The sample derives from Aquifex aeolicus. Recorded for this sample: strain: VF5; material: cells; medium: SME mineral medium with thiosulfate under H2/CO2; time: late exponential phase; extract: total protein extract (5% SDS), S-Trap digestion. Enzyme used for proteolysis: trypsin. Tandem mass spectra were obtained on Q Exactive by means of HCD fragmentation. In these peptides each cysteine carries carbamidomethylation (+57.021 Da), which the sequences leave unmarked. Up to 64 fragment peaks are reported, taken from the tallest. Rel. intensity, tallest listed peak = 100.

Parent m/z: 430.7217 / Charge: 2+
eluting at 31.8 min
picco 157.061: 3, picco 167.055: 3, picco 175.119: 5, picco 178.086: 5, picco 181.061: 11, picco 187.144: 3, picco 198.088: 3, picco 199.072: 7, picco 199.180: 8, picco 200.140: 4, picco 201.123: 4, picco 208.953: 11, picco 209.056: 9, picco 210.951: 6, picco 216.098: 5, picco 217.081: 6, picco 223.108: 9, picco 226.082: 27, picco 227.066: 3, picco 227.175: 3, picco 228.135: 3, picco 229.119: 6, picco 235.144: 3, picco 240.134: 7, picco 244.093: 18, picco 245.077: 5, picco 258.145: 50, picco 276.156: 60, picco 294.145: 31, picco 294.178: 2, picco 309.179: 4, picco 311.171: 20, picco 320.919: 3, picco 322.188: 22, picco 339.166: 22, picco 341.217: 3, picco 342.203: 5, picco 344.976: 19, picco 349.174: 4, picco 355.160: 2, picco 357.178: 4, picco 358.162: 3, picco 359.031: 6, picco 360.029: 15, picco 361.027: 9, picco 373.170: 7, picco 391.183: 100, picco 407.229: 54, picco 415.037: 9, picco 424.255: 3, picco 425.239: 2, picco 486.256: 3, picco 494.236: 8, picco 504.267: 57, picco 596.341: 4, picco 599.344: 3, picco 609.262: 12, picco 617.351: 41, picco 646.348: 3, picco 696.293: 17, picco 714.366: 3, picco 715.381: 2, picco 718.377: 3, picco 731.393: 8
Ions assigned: y2 +EK at 276.16; y3 +D at 391.18; y4 +I at 504.27; y5 +L at 617.35; y5++ at 309.18; y6 +N at 731.39; b2 +EN at 244.09; b3 +L at 357.18; y2-H2O at 258.15; y3-H2O at 373.17; y4-H2O at 486.26; y5-H2O at 599.34; y6-NH3 at 714.37; b2-H2O at 226.08; b2-NH3 at 227.07; b3-H2O at 339.17; a2 at 216.10; int LI-CO at 199.18; int NL-CO at 200.14; int ID-CO at 201.12; int DE-CO at 217.08; int LI at 227.18; int NL at 228.14; int ID at 229.12; int DE at 245.08; int NLI at 341.22; int LID at 342.20; int IDE at 358.16
First choice: ENLIDEK [confident, 99%]
Modifications: none
Chemical formula: C36H61N9O15
Calculated monoisotopic mass: 859.4287 Da
Mass error: +0.2 ppm
Matched intensity: 58%
Backbone bonds with an ion: 5 of 6
Protein's organism: Aquifex aeolicus
Precursor neutral mass: 859.429 Da